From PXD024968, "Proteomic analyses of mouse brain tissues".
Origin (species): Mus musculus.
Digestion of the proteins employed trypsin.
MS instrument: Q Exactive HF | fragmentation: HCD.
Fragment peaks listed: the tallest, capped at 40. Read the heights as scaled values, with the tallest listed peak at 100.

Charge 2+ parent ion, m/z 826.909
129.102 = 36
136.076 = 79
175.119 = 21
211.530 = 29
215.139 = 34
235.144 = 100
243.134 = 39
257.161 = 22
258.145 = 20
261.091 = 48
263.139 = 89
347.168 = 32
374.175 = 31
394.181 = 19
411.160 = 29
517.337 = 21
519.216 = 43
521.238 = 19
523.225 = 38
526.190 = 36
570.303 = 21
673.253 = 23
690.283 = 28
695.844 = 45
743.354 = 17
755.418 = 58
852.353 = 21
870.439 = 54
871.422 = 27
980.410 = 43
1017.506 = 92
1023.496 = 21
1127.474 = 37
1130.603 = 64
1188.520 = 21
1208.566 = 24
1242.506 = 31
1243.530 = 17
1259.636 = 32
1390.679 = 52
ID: YVMELFDGKTGHQK, 0.99
Modified residues: none | Chemical formula: C74H113N19O22S | Theoretical neutral mass: 1651.8028 Da | Matched intensity: 64% | Backbone bonds with an ion: 7 of 13 | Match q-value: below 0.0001 | Taxon: Mus musculus | Observed mass: 1651.803 Da
Annotation:
y1-H2O	129.102
immonium Y	136.076
int. EL-CO	215.139
a2	235.144
int. EL	243.134
y2-H2O	257.161
y2-NH3	258.145
int. ME	261.091
b2	263.139
int. MEL	374.175
b3	394.181
b4	523.225
y5	570.303
y12²⁺	695.844
y7	755.418
y8	870.439
y9	1017.506
y10	1130.603
y11	1259.636
y12	1390.679
Looks chimeric with: SGEHDFGAAFDGDGDR [z=2] - y1 175.119, y3 347.168, b4 411.160, y5 519.216, b5 526.190, y8 852.353, y10 980.410, y11 1127.474, y12 1242.506